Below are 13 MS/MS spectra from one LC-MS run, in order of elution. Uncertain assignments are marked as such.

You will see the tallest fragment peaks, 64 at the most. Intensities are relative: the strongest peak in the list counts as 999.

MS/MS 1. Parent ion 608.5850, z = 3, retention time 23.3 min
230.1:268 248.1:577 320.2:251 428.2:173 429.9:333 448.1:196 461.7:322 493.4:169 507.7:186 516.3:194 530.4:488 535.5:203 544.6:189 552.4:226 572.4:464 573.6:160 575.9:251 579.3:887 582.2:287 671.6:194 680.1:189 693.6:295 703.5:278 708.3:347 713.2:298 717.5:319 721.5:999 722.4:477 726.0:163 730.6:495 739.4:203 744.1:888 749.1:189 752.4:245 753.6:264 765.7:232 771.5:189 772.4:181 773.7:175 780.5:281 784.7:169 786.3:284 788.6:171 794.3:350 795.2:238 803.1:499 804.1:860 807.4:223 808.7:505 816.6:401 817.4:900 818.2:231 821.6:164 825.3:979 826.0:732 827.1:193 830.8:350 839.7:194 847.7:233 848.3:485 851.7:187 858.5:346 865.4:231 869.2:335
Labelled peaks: 248.1 y2 +TK | 535.5 y5 +STV | 721.5 y7 +EG | 858.5 y8 +H | 429.9 y8^2+ | 693.6 y12^2+ | 744.1 y13^2+ +T | 825.3 y14^2+ +Y | 869.2 y15^2+ +S | 865.4 b7 | 552.4 b9^2+ +TH | 739.4 b13^2+ | 839.7 b15^2+ +VT | 320.2 b3-H2O | 722.4 y7 iso1
Possible sequences:
1. SSYTC[Carbamidomethyl]EVTHEGSTVTK and a calcium ion in place of two protons (+37.947 Da), position not fixed by the fragments, 90%

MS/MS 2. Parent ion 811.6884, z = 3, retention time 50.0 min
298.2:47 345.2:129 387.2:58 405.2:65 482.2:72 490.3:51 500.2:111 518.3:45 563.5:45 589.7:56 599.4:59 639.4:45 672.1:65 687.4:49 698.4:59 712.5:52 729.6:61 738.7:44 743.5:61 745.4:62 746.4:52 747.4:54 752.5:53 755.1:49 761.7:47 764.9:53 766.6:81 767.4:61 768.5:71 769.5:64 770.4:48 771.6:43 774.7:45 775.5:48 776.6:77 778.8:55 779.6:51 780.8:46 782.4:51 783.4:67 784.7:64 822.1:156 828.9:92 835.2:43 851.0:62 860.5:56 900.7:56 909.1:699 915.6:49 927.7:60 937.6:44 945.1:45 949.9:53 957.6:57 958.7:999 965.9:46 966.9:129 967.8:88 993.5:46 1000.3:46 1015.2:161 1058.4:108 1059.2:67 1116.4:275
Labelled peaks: 698.4 y5 | 822.1 y14^2+ | 909.1 y15^2+ +C[Propionamide] | 958.7 y16^2+ +V | 1015.2 y17^2+ +I | 1058.4 y18^2+ +S | 1116.4 y19^2+ +D | 405.2 b4 | 518.3 b5 +I | 500.2 b5-H2O
Possible sequences:
1. TTDSIVC[Propionamide]GQDGWSDKAAC[Carbamidomethyl]YER, 65%

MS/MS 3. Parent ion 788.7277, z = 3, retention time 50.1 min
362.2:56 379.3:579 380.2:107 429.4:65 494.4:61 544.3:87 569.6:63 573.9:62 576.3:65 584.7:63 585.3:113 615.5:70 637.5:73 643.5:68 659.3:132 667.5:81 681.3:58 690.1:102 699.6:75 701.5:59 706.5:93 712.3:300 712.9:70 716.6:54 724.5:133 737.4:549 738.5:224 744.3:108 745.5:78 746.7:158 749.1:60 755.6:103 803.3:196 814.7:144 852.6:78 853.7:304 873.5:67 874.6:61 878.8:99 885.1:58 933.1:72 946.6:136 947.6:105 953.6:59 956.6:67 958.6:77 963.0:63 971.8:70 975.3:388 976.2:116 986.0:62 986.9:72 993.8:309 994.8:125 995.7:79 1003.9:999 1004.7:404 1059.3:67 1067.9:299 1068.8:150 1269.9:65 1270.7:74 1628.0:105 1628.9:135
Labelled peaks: no ion series assigned
Possible sequences: unassigned

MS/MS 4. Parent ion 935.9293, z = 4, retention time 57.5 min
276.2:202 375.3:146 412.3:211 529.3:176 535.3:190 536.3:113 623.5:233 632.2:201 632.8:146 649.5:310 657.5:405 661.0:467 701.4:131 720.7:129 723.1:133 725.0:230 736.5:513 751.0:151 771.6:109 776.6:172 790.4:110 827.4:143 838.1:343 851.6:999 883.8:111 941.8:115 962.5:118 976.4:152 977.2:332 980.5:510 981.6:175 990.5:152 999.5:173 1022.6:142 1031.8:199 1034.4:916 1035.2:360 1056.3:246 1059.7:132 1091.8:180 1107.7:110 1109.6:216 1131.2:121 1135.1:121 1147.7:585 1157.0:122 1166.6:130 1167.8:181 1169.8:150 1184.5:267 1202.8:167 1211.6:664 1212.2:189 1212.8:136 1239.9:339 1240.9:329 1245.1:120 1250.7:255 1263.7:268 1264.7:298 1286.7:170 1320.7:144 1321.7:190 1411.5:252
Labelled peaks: 276.2 y2 +TR | 375.3 y3 +V | 535.3 y4 +C[Carbamidomethyl] | 649.5 y5 +N | 736.5 y6 +S | 851.6 y7 +D | 980.5 y8 +E | 1109.6 y9 +E | 1166.6 y10 +G | 1263.7 y11 +P | 1320.7 y12 +G | 661.0 y12^2+ | 725.0 y13^2+ +Q | 838.1 y15^2+ +PE | 529.3 b5 | 657.5 b6 +Q | 941.8 b16^2+ | 977.2 b17^2+ +A | 1034.4 b18^2+ +N | 1211.6 b21^2+ +PEQ | 1239.9 b22^2+ +G | 962.5 y8-H2O | 412.3 b4-H2O | 981.6 y8 iso1
Possible sequences:
1. ADDKVQPGE[Methyl]QC[Carbamidomethyl]LYILHANPEQGPGEEDSNC[Carbamidomethyl]VTR, 70%

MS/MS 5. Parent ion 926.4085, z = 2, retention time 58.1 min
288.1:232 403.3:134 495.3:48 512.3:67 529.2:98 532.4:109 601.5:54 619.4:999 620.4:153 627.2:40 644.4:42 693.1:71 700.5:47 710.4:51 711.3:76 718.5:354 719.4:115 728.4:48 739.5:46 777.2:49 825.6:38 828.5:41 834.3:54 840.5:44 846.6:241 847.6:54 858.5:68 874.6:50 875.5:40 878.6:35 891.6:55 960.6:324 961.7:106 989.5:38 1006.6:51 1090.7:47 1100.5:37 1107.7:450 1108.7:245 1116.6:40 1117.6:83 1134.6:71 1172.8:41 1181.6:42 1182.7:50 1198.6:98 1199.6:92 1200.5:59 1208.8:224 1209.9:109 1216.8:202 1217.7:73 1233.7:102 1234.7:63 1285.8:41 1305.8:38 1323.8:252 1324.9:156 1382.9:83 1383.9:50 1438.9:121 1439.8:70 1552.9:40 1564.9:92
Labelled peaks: 288.1 y2 +LR | 403.3 y3 +D | 532.4 y4 +E | 619.4 y5 +S | 718.5 y6 +V | 846.6 y7 +Q | 960.6 y8 +N | 1107.7 y9 +F | 1208.8 y10 +T | 1323.8 y11 +N[Deamidated] | 1438.9 y12 +D | 1552.9 y13 +N | 777.2 y13^2+ | 834.3 y14^2+ +N | 529.2 b5 | 644.4 b6 +N[Deamidated] | 1006.6 b9 +TFN | 1134.6 b10 +Q | 1233.7 b11 +V | 1564.9 b14 +SED | 601.5 y5-H2O | 700.5 y6-H2O | 828.5 y7-H2O | 1090.7 y9-NH3 | 1305.8 y11-H2O | 512.3 b5-NH3 | 627.2 b6-NH3 | 728.4 b7-NH3 | 874.6 b8-H2O | 989.5 b9-NH3 | 1116.6 b10-H2O | 1117.6 b10-NH3 | 1216.8 b11-NH3 | 620.4 y5 iso1 | 719.4 y6 iso1 | 847.6 y7 iso1 | 961.7 y8 iso1 | 1108.7 y9 iso1 | 1209.9 y10 iso1 | 1217.7 b11-NH3 iso1 | 1234.7 b11 iso1 | 1324.9 y11 iso1 | 1439.8 y12 iso1
Possible sequences:
1. ANNNDN[Deamidated]TFNQVSEDLR, 95%
Modifications: deamidation on N6
Share of listed intensity explained: 84%
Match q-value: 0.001

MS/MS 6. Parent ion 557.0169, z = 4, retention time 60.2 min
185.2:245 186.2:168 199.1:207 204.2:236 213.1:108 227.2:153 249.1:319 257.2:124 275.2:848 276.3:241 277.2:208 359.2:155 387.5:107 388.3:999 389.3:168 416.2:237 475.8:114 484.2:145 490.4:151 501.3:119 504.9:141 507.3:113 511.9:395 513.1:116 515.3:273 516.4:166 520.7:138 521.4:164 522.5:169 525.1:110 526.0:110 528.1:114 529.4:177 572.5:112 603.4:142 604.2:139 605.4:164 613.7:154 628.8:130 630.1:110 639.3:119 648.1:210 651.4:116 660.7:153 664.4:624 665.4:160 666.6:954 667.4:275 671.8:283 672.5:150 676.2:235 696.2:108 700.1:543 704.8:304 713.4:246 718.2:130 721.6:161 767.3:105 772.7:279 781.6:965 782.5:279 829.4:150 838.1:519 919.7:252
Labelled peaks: 204.2 y2 +GK | 275.2 y3 +A | 388.3 y4 +I | 664.4 y6 +LY | 721.6 y13^2+ | 704.8 y20^3+ | 213.1 b2 +IV | 713.4 b7 | 700.1 b14^2+ | 781.6 b15^2+ +Y | 838.1 b16^2+ +L | 919.7 b17^2+ +Y | 257.2 y3-H2O | 185.2 a2 | 389.3 y4 iso1 | 665.4 y6 iso1
Possible sequences:
1. IVKGEADAM[Oxidation]SLDGGYLYIAGK + a calcium ion in place of two protons (+37.947 Da) (site open), 90%

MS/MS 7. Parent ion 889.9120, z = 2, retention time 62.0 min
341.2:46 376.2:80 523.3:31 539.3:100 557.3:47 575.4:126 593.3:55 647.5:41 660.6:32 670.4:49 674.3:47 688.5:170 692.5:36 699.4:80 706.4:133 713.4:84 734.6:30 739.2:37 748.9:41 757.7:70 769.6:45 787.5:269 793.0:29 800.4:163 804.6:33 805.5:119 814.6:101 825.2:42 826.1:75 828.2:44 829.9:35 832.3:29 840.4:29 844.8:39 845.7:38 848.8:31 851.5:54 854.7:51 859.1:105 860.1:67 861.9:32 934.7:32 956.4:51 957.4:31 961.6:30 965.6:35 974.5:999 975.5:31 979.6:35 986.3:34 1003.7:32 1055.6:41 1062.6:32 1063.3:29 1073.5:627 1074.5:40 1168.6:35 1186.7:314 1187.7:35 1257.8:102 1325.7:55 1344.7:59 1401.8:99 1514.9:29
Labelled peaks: 376.2 y4 | 539.3 y5 +Y | 713.4 y6 +C[Propionamide] | 814.6 y7 +T | 974.5 y8 +C[Carbamidomethyl] | 1073.5 y9 +V | 1186.7 y10 +L | 1257.8 y11 +A | 1344.7 y12 +S | 1401.8 y13 +G | 593.3 b6 | 706.4 b7 +L | 805.5 b8 +V | 965.6 b9 +C[Carbamidomethyl] | 956.4 y8-H2O | 1055.6 y9-H2O | 1168.6 y10-H2O | 575.4 b6-H2O | 688.5 b7-H2O | 787.5 b8-H2O | 975.5 y8 iso1 | 1074.5 y9 iso1 | 1187.7 y10 iso1
Possible sequences:
1. TYLGSALVC[Carbamidomethyl]TC[Propionamide]YGGSR, 90%
Modifications: carbamidomethylation on C9 and propionamide on C11
Share of listed intensity explained: 66%
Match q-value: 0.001

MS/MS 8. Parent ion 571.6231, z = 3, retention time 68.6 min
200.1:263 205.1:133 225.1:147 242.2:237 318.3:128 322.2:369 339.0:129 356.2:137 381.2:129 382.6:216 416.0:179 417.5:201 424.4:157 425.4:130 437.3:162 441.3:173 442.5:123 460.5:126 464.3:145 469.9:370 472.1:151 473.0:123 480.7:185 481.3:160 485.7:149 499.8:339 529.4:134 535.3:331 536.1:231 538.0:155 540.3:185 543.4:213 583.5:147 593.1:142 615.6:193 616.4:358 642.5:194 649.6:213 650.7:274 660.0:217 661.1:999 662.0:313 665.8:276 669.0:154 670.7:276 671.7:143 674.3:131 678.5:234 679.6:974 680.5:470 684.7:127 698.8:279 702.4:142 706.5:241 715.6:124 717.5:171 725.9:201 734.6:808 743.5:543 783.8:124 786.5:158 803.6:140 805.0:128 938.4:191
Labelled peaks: 529.4 y5 | 616.4 y6 +S | 715.6 y7 +V | 786.5 y8 +A | 679.6 y13^2+ | 743.5 y14^2+ +Q | 356.2 b3 +NLQ | 464.3 b8^2+ | 499.8 b9^2+ +A | 649.6 b12^2+ +VSL | 698.8 b13^2+ +V | 734.6 b14^2+ +A | 783.8 b15^2+ +V | 200.1 a2
Possible sequences:
1. NLQPGSEYAVSLVAVK, carrying a calcium ion in place of two protons (+37.947 Da) at an undetermined site, 40%

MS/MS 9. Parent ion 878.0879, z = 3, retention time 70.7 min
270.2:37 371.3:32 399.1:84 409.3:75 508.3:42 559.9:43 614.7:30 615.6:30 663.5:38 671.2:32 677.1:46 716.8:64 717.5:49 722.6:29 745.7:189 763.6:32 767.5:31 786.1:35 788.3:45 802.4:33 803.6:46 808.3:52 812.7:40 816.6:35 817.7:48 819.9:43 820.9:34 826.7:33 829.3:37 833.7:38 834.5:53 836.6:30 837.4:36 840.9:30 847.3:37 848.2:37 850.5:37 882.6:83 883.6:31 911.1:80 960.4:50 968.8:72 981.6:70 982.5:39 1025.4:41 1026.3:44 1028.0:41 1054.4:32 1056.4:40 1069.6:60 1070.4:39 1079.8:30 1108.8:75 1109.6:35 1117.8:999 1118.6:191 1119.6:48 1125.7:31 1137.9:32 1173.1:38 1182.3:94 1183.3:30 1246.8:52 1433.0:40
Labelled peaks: no ion series assigned
Possible sequences: no reliable match

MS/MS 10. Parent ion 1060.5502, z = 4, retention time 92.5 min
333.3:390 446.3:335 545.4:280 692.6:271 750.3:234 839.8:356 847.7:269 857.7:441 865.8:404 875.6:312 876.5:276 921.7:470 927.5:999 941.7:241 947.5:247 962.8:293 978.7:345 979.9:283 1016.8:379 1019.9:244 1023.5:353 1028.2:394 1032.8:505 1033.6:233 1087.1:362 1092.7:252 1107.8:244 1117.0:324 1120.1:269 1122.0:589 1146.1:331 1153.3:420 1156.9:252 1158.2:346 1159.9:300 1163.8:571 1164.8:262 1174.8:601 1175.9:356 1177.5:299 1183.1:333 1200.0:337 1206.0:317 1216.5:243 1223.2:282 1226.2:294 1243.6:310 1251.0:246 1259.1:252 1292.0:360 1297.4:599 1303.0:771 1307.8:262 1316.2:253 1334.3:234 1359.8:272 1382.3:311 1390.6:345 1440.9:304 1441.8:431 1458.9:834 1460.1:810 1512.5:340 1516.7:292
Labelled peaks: 333.3 y3 +GTR | 545.4 y5 +VL | 692.6 y6 +F | 921.7 y8 +QT | 1163.8 y10 +LE | 1292.0 y11 +Q | 1390.6 y23^2+ | 927.5 y23^3+ | 1092.7 y28^3+ | 1122.0 y29^3+ +S | 875.6 b8 | 1174.8 b11 +SLV | 1359.8 b13 +QG | 1458.9 b14 +V | 1307.8 b23^2+ | 1440.9 b14-H2O | 1177.5 b21-H2O^2+ | 847.7 a8 | 1303.0 y34^3+ or b12 | 1164.8 y10 iso1 | 1175.9 b11 iso1
Possible sequences:
1. LFAETLAESLVQGVPFQQHQFDKNAFQLEQTFVLGTR picked at isotope +2, 85%
Modifications: none
Share of listed intensity explained: 39%
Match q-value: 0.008

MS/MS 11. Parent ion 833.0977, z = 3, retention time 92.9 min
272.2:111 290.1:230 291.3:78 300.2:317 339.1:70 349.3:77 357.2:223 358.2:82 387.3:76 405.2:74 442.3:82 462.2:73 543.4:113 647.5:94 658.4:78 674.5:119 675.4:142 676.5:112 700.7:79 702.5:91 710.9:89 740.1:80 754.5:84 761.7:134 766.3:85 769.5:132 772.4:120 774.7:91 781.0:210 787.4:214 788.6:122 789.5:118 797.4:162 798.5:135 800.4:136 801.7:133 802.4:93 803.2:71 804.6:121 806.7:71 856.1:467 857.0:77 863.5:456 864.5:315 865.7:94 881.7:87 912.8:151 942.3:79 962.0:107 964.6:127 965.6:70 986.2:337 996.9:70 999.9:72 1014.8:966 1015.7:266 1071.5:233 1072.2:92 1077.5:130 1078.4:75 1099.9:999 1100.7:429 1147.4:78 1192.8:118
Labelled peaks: no ion series assigned
Possible sequences: unknown

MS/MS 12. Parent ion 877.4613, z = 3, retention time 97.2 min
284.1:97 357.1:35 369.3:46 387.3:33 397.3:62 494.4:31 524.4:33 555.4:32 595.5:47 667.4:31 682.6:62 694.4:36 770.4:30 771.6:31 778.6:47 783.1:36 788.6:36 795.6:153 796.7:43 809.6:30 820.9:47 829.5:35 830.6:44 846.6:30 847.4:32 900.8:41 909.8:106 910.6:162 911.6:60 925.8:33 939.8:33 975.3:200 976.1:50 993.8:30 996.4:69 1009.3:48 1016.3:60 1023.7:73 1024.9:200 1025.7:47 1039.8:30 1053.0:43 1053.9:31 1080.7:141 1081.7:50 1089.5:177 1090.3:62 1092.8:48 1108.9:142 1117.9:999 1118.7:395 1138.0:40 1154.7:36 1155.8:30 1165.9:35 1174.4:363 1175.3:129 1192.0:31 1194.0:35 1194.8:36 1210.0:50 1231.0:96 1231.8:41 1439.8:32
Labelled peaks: no ion series assigned
Possible sequences: none found

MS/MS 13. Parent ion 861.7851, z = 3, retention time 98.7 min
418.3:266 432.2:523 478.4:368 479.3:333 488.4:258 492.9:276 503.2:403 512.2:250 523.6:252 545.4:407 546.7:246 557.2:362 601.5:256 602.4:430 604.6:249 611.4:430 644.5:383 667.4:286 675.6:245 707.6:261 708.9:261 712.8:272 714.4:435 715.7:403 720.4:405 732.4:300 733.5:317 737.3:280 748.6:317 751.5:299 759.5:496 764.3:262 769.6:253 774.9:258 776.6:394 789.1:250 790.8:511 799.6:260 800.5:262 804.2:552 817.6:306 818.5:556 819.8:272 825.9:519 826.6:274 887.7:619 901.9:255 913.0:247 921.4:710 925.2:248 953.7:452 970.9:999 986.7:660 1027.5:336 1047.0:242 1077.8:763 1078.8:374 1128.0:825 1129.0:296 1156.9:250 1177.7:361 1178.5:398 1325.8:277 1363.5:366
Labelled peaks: 432.2 y3 +C[Carbamidomethyl]PR | 545.4 y4 +L | 759.5 y6 +DV | 887.7 y7 +Q | 986.7 y8 +V | 921.4 y15^2+ | 1027.5 y17^2+ +LV | 1077.8 y18^2+ +T | 1177.7 y20^2+ +VT | 799.6 b14^2+ | 1156.9 b20^2+ | 790.8 b14-H2O^2+ | 644.5 y5 or b6 | 970.9 y16^2+ or b17^2+
Possible sequences:
1. QTVTTLVNLVETYLVQDVLC[Carbamidomethyl]PR, carrying a sodium ion in place of a proton (+21.982 Da) at an undetermined site, 90%

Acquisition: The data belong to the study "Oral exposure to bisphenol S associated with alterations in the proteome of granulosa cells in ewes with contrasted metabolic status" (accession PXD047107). The origin of the sample is Ovis aries. Granulosa cells lysed in SDS buffer; 50 µg protein run on SDS-PAGE, cut into 4 strips, in-gel reduced, alkylated, trypsin digested, C18 cleaned; nanoLC (C18, 90 min gradient) on LTQ Orbitrap Velos Pro, positive DDA top-20 CID. Sample conditions: strain: Ile-de-France; material: granulosa cells from preovulatory follicles; fraction: gel band 1. The proteins had been digested by trypsin. Analysis was carried out on LTQ Orbitrap Velos. Fragment tolerance: 0.5 m/z.